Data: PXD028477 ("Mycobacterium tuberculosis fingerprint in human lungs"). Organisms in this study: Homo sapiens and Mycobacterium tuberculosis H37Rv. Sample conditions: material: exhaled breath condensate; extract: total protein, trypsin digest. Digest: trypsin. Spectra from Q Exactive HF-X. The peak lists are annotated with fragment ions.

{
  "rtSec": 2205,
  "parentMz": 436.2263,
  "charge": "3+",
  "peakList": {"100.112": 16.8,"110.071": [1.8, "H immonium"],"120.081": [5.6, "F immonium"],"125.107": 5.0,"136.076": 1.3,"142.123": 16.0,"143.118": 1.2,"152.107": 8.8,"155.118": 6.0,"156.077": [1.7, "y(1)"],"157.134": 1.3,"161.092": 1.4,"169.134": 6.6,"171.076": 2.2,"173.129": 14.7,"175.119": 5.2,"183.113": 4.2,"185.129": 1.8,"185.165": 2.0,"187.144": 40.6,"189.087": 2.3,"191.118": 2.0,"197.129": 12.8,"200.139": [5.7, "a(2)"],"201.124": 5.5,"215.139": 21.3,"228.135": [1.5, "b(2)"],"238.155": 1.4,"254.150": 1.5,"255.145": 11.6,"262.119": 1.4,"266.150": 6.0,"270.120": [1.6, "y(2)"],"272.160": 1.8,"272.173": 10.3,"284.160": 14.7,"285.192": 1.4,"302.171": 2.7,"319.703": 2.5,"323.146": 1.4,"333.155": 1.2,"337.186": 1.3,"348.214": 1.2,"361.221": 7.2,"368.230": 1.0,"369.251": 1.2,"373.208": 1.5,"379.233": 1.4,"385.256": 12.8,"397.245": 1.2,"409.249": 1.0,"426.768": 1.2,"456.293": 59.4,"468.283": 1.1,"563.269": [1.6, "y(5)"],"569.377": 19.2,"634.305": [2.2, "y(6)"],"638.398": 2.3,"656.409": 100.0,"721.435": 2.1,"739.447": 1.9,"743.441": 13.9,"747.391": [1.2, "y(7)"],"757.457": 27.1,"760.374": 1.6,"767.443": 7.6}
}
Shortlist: {"NLAFNLAGHVNH": "65%"}